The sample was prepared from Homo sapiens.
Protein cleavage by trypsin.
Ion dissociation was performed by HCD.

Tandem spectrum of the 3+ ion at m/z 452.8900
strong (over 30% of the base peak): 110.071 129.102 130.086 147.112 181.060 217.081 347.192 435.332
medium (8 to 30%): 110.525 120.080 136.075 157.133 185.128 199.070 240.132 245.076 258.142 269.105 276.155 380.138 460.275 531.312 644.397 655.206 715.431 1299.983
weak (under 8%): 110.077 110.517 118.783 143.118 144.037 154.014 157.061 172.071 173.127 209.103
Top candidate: DEEMHALAIAEK
Estimated probability: 90%
Chemical formula: C57H93N15O21S
Precursor error: +6.7 ppm
Intensity explained: 69%
Protein: Coiled-coil domain-containing protein 146 (CCDC146, Q8IYE0)
Location: 875-886
Species: Homo sapiens
Residues the ladder does not order: D1-E2, E3-H5
Peaks accounted for: 110.071 immonium H, 129.102 y1-H2O, 130.086 y1-NH3, 147.112 y1, 157.133 int. AL-CO, 185.128 int. AL, 209.103 int. HA, 217.081 a2, 245.076 b2, 258.142 y2-H2O, 269.105 int. MH, 276.155 y2, 347.192 y3, 460.275 y4, 531.312 y5, 644.397 y6, 715.431 y7